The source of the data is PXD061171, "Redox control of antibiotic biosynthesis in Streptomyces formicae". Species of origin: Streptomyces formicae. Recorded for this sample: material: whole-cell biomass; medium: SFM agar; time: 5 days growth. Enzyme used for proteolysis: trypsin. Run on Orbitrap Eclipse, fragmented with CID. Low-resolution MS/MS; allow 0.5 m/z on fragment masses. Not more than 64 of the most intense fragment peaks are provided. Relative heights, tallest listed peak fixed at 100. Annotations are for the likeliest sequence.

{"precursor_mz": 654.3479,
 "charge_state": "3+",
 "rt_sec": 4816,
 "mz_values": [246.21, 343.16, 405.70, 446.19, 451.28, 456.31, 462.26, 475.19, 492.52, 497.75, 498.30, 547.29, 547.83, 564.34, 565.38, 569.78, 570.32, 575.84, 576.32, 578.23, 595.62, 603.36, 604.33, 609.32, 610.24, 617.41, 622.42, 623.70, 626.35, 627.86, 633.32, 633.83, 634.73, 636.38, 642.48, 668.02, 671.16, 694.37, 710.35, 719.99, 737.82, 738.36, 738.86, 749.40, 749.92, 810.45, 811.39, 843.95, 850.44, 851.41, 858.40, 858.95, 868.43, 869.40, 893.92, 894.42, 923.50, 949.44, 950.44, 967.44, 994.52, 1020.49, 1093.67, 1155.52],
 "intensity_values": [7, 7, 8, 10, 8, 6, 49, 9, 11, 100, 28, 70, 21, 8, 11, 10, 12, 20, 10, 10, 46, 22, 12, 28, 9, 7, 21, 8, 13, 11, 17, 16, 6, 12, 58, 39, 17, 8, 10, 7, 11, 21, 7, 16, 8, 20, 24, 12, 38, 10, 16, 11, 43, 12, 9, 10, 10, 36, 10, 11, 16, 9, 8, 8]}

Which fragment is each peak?
- y2, 246.21
- y4, 446.19
- y5, 609.32
- y6, 710.35
- y7, 811.39
- y8, 868.43
- y9, 967.44
- b5, 810.45
- b6, 923.50
- b6^2, 462.26
- b7, 994.52
- b7^2, 497.75
- b8, 1093.67
- b8^2, 547.29
- b9^2, 575.84
- b14^2, 858.40
- b15^2, 893.92
- y10-18, 1020.49
- b11-18^2, 668.02
- b12-18^2, 749.40
- y5 13C, 610.24
- y8 13C, 869.40

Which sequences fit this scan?
[+304.2071]-FGSDVLAVGTTYEAAR 0.99

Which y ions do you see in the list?
y2, y4, y5, y6, y7, y8 and y9.

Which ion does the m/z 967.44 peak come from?
mz=967.44; ion=y9; description=the last 9 residues (VGTTYEAAR), charge 1+

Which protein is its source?
Alanine racemase N-terminal domain-containing protein (KY5_4040, A0A291QBW1), residues 49 to 64.

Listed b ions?
b5, b6, b7, b8, b9, b14 and b15.